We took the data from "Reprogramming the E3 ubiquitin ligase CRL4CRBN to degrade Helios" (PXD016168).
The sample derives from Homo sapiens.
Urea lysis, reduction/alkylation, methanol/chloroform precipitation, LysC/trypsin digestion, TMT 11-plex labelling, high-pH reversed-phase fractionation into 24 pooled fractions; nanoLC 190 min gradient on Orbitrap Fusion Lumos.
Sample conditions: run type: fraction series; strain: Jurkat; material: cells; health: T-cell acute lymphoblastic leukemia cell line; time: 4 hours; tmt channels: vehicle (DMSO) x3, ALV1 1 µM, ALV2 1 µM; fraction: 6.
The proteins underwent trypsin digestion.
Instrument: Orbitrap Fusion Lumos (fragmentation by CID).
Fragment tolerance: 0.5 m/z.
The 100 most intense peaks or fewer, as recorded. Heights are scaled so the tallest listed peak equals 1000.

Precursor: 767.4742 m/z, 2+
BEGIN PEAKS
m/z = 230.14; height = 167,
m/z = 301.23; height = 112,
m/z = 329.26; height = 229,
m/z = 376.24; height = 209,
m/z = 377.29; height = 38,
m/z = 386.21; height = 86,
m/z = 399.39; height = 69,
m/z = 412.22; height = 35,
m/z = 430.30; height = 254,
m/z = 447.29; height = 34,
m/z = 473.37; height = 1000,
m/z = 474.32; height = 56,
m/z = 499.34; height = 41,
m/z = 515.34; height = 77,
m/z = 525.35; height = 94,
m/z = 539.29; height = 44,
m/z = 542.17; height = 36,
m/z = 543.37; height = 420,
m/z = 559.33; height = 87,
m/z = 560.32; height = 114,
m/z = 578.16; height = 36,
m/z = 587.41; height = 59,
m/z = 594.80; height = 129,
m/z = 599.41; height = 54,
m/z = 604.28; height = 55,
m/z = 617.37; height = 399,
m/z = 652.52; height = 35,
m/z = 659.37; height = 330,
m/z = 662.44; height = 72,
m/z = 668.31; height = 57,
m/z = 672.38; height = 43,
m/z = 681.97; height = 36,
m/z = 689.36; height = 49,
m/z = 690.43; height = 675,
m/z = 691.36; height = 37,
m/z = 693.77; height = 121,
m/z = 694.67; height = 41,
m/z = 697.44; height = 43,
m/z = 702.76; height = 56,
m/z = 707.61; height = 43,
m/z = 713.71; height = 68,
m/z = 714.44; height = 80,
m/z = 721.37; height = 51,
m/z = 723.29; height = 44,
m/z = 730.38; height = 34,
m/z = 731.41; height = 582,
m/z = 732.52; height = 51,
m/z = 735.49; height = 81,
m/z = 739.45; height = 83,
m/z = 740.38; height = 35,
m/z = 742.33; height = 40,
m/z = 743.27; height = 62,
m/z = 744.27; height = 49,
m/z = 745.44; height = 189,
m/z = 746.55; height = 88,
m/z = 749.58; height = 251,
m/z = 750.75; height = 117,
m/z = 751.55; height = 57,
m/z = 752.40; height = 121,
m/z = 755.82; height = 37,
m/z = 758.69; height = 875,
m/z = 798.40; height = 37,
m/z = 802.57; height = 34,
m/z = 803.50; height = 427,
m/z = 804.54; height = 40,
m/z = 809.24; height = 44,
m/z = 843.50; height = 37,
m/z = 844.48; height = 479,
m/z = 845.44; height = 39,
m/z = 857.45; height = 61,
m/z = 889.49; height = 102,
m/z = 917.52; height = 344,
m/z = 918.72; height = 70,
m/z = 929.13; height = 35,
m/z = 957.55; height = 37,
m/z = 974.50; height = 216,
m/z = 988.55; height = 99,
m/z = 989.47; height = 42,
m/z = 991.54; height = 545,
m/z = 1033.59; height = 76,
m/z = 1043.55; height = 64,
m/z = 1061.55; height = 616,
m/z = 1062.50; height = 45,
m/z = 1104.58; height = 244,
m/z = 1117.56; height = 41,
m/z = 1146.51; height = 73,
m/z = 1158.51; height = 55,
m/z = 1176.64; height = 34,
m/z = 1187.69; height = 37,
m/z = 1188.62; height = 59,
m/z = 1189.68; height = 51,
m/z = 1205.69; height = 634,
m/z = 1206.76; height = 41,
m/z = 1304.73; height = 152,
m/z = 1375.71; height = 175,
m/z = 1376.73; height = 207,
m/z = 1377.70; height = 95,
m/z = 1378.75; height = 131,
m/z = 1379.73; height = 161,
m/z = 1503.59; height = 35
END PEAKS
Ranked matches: {"[TMT6plex]-VTLFLNGSPK[TMT6plex]": "confident"}
Precursor mass error: +0.4 ppm | Intensity explained: 67% | Neutral mass: 1532.934 Da | Order not shown by the fragments: none
Annotation:
473.37: y2
758.69: prec-H2O(2+)
690.43: b4
1205.69: y9
1061.55: b8
731.41: y5
991.54: y7
844.48: y6
803.50: b5
543.37: b3
617.37: y4
917.52: b6
430.30: b2
1104.58: y8
329.26: b1
974.50: b7 or y7-NH3
376.24: y1
560.32: y3
301.23: a1
525.35: b3-H2O
714.44: y5-NH3
515.34: a3
1033.59: a8
662.44: a4
1043.55: b8-H2O
1188.62: y9-NH3
474.32: y2 M+1
1158.51: b9
599.41: y4-H2O
1189.68: y9-NH3 M+1
732.52: y5 M+1
1062.50: b8 M+1
672.38: b4-H2O
1206.76: y9 M+1
804.54: b5 M+1
845.44: y6 M+1
377.29: y1 M+1
1187.69: y9-H2O
957.55: b7-NH3
691.36: b4 M+1
412.22: b2-H2O